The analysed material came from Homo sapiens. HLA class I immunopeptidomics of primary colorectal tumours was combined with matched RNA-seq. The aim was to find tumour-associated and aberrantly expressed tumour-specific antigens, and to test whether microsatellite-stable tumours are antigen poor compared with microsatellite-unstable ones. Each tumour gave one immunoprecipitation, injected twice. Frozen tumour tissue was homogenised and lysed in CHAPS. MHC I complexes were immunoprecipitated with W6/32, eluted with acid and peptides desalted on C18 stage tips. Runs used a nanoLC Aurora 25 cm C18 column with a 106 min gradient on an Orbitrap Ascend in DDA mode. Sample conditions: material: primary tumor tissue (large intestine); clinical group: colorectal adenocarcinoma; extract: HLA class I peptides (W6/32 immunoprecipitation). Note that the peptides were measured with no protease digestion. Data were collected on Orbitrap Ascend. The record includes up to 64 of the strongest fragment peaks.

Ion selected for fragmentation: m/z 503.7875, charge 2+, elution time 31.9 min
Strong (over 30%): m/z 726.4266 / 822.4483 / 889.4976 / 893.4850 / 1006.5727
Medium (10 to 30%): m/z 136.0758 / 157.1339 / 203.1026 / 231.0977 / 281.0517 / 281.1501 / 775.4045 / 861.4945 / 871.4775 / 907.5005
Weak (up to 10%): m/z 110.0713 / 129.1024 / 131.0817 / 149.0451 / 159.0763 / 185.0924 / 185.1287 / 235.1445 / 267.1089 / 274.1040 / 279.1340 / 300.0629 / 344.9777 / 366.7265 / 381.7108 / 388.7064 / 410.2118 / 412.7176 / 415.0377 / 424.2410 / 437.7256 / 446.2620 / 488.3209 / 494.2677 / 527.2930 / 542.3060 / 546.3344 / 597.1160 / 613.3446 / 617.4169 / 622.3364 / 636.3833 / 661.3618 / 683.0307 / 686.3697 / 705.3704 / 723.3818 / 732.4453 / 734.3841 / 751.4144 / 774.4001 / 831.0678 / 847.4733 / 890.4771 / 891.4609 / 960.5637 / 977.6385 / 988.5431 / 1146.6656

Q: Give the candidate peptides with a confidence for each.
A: LAADRAKYV
How sure: very strong

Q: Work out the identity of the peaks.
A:
281.1501 → y2
636.3833 → y5
751.4144 → y6
822.4483 → y7
893.4850 → y8
185.1287 → b2
527.2930 → b5
726.4266 → b7
889.4976 → b8
734.3841 → y6-NH3
871.4775 → b8-H2O
157.1339 → a2
861.4945 → a8
1006.5727 → precursor
136.0758 → imm. Y